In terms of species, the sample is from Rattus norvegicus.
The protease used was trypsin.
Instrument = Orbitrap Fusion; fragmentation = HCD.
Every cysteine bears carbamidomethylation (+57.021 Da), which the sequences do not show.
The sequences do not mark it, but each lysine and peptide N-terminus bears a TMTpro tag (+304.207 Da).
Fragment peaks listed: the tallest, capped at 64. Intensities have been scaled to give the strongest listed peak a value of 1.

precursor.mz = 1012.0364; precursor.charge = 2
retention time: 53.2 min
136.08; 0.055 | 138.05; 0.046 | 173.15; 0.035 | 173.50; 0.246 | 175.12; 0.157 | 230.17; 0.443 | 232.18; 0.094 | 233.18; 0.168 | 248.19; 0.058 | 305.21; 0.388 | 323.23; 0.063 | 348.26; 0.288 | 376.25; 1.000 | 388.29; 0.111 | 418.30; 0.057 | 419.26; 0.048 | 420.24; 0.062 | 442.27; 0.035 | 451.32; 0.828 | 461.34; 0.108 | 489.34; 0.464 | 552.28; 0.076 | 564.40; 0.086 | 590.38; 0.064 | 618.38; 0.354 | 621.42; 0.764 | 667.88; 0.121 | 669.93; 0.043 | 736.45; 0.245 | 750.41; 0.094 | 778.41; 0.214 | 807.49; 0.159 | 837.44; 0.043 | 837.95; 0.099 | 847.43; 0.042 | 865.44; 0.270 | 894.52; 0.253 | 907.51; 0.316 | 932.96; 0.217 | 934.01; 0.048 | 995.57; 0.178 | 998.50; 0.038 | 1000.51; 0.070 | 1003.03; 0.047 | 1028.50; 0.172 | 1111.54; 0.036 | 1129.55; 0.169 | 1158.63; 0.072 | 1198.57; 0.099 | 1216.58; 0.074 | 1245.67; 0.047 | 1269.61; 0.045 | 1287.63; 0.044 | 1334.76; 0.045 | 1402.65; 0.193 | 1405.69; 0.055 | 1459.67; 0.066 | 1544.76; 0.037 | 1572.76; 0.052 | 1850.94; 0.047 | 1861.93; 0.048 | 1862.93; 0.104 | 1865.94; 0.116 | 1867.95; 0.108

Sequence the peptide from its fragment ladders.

The precursor, m/z 1012.0364 with charge state 2+, has neutral mass 2022.058 Da.

y series | from C-terminus | start H2O + H+ (19.018):
y1 451.32: +432.30 = K(+304.21)
y2 564.40: +113.08 = L/I
y3 621.42: +57.02 = G
y4 736.45: +115.03 = D
y5 807.49: +71.04 = A
y6 894.52: +87.03 = S
y7 995.57: +101.05 = T
y8 1158.63: +163.06 = Y
y9 1245.67: +87.04 = S
y10 1405.69: +160.02 = C(+57.02)
Last y ion to MH+: 617.38 = unidentified residues

b ladder, read from the N-terminal end, beginning with a proton (1.007):
b1 376.25: +375.24 = A with the terminal +304.21
b2 489.34: +113.09 = L/I
b3 618.38: +129.04 = E
b4 778.41: +160.03 = C(+57.02)
b5 865.44: +87.03 = S
b6 1028.50: +163.06 = Y
b7 1129.55: +101.05 = T
b8 1216.58: +87.03 = S
b9 1287.63: +71.05 = A
b10 1402.65: +115.02 = D
b11 1459.67: +57.02 = G
b12 1572.76: +113.09 = L/I
Step from the last b ion to MH+ less water: 432.29 = K(+304.21)

Peptide: AIECSYTSADGLK | calculated mass: 2022.059 Da. Telling L from I takes more than these masses.

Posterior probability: 99%
Fragment matches: 451.32 [y1] | 564.40 [y2] | 621.42 [y3] | 736.45 [y4] | 807.49 [y5] | 894.52 [y6] | 995.57 [y7] | 1158.63 [y8] | 1245.67 [y9] | 1405.69 [y10] | 376.25 [b1] | 489.34 [b2] | 618.38 [b3] | 778.41 [b4] | 865.44 [b5] | 1028.50 [b6] | 1129.55 [b7] | 1216.58 [b8] | 1287.63 [b9] | 1402.65 [b10] | 1459.67 [b11] | 1572.76 [b12] | 847.43 [b5-H2O] | 1111.54 [b7-H2O] | 1198.57 [b8-H2O] | 1269.61 [b9-H2O] | 348.26 [a1] | 461.34 [a2] | 590.38 [a3] | 750.41 [a4] | 837.44 [a5] | 1000.51 [a6] | 1544.76 [a12] | 1003.03 [p-H2O^2] | 136.08 [imm(Y)] | 305.21 [intact tag]